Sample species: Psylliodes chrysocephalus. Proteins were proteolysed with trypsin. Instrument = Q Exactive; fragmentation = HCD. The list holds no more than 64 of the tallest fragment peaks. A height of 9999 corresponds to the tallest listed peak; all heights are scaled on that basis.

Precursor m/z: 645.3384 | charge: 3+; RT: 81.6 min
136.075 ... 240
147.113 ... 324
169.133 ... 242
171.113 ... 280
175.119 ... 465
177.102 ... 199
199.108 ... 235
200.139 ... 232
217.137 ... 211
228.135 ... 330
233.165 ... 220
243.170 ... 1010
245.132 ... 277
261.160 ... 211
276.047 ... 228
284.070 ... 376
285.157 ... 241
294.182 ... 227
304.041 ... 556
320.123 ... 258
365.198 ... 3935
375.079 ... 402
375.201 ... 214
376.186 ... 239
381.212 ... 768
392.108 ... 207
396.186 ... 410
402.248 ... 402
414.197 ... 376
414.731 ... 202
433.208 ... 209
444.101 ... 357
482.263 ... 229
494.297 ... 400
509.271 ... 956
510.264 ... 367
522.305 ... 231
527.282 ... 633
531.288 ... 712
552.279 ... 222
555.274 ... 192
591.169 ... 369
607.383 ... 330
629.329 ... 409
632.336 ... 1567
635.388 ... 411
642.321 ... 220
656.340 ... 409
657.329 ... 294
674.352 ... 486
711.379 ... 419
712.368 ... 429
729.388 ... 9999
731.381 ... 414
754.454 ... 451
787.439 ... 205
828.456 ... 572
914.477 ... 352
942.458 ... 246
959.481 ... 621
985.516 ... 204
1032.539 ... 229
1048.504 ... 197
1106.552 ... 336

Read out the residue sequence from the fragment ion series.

The precursor m/z of 645.3384 at charge 3+ translates to a neutral mass of 1932.993 Da.

From a start of water plus a proton (19.018), the y ions read from the C-terminal end:
y1 175.119: +156.101 = R
y3 402.248: +227.129 = perhaps A + R, or L/I + N, or Q + V (order unknown)
y4 531.288: +129.040 = E
y5 632.336: +101.048 = T
y6 729.388: +97.052 = P
y7 828.456: +99.068 = V
y9 1032.539: +204.083 = perhaps F + G (order unknown)
Between the last y ion and the whole peptide (MH+): 901.46 = unidentified residues

b series (read from the N-terminus; start 1.007, a proton):
b(n) 414.197: +413.190 = unidentified residues
b(n) 527.282: +113.085 = L/I
b(n) 674.352: +147.070 = F
b(n) 787.439: +113.087 = L/I
b(n) 959.481: +172.042 = perhaps D + G (order unknown)
b(n) 1106.552: +147.071 = F

Joining the ladders at b 787.439 and y 1032.539: 115.03 = D
Joining the ladders at b 959.481 and y 1032.539: 57.01 = G

These steps get as far as [413.190 Da]LFLDGFVPTE[227.129 Da]R, leaving the gaps open. Mass does not tell L from I, so L stands for either.

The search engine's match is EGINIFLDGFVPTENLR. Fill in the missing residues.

413.190: EGIN, 413.191 by calculation
227.129: NL, 227.127 by calculation
Whole peptide: calculated 1932.995 Da, measured 1932.993.

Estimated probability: 99%
Marked peaks: int(GI) at 171.11 | y1 at 175.12 | int(PT) at 199.11 | int(IN-CO) at 200.14 | int(IN) at 228.14 | int(IF-CO) at 233.17 | int(IF) at 261.16 | int(GIN) at 285.16 | int(DGF) at 320.12 | y6²⁺ at 365.20 | int(NIF) at 375.20 | int(FLD) at 376.19 | b4-H2O at 396.19 | y3 at 402.25 | b4 at 414.20 | y7²⁺ at 414.73 | int(FLDG) at 433.21 | b5-H2O at 509.27 | b5 at 527.28 | y4 at 531.29 | int(PTENL) at 555.27 | y5 at 632.34 | b6-H2O at 656.34 | b6-NH3 at 657.33 | b6 at 674.35 | y6-H2O at 711.38 | y6-NH3 at 712.37 | y6 at 729.39 | b7 at 787.44 | y7 at 828.46 | b9-NH3 at 942.46 | b9 at 959.48 | y9 at 1032.54 | b10 at 1106.55